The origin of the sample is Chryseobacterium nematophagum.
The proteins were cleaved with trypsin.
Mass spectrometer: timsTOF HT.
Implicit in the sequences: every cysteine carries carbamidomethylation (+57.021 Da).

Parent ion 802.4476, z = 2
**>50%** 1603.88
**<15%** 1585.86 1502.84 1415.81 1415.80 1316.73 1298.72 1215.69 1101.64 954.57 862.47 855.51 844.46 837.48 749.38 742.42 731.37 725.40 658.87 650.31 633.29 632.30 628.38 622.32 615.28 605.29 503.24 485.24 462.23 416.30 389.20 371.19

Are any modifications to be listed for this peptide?
No, nothing to report.

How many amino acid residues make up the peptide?
It contains 14 residues.

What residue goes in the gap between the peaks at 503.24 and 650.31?
Observed 147.07, residue mass 147.07, matched to phenylalanine (F).

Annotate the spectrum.
y3 = 416.30, y5 = 628.38, y6 = 742.42, y7 = 855.51, y8 = 954.57, y9 = 1101.64, y10 = 1215.69, y11 = 1316.73, y11^2 = 658.87, y12 = 1415.80, y13 = 1502.84, b4 = 389.20, b5 = 503.24, b6 = 650.31, b7 = 749.38, b8 = 862.47, y6-NH3 = 725.40, y11-H2O = 1298.72, b4-H2O = 371.19, b5-H2O = 485.24, b6-H2O = 632.30, b6-NH3 = 633.29, b7-H2O = 731.37, b8-H2O = 844.46, a6 = 622.32, p = 1603.88, internal VTNF = 462.23

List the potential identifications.
TSVTNFVLNPDRLK (very strong)

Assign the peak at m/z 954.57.
Ion y8 is the peak at m/z 954.57: the last 8 residues (VLNPDRLK), charge 1+.

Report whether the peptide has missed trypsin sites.
1, on the C-terminal side of R12.

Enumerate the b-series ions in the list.
b4, b5, b6, b7 and b8.

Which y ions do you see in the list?
y3, y5, y6, y7, y8, y9, y10, y11, y12 and y13.